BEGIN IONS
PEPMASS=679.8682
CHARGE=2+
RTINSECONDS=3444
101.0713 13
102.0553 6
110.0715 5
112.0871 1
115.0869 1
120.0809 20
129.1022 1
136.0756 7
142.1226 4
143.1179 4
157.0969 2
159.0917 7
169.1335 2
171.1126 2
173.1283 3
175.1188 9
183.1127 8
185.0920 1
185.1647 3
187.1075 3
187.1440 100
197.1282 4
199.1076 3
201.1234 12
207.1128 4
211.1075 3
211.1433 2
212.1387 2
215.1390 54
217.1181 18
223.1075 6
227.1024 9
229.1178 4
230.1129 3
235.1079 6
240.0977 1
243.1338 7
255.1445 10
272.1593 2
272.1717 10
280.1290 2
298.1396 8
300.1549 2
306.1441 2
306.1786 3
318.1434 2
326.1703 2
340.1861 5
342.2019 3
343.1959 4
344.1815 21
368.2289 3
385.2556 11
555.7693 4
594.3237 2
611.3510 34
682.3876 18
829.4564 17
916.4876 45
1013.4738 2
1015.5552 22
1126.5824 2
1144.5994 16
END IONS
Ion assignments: y1 (175.1188), y2 (272.1717), y3 (385.2556), y5 (611.3510), y6 (682.3876), y7 (829.4564), y8 (916.4876), y9 (1015.5552), y10 (1144.5994), b2 (215.1390), b3 (344.1815), y2-NH3 (255.1445), y3-NH3 (368.2289), y5-NH3 (594.3237), y10-H2O (1126.5824), b2-H2O (197.1282), b3-H2O (326.1703), a2 (187.1440), internal VS (187.1075), internal PE-CO (199.1076), internal EV-CO (201.1234), internal SF-CO (207.1128), internal EV-H2O (211.1075), internal LP (211.1433), internal PE (227.1024), internal EV (229.1178), internal SF (235.1079), internal LE (243.1338), internal APE-H2O (280.1290), internal APE (298.1396), internal SFA (306.1441), internal PEL (340.1861), internal LEV (342.2019), E immonium (102.0553), R-NH3 immonium (112.0871), F immonium (120.0809)
Candidate: TLEVSFAPELPR [99%]
Modifications: none
Chemical formula: C62H99N15O19
Theoretical neutral mass: 1357.7242 Da
Error: -1.7 ppm
Explained intensity: 81%
Bonds covered: 9 of 11
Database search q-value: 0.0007
Protein's organism: Synechococcus elongatus
Observed mass: 1357.722 Da
Peptide ends: one end was not made by the enzyme

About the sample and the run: The sample was prepared from Synechococcus elongatus PCC 7942 = FACHB-805. The study examines how thylakoid membranes and photosynthetic complexes are formed in the cyanobacterium Synechococcus elongatus PCC 7942. Thylakoid biogenesis was modulated by light: cultures were grown 14 days under growth light or high light, then the high-light culture was moved to low light for 5 days. Thylakoid membrane proteomes were compared across these stages by label-free quantification. Sample details: strain: PCC 7942; material: isolated thylakoid membranes; genotype: wild type; medium: BG11; treatment: growth light (40 µmol photons m-2 s-1); time: 14 days. Proteolysis: trypsin. Instrument of acquisition: Q Exactive.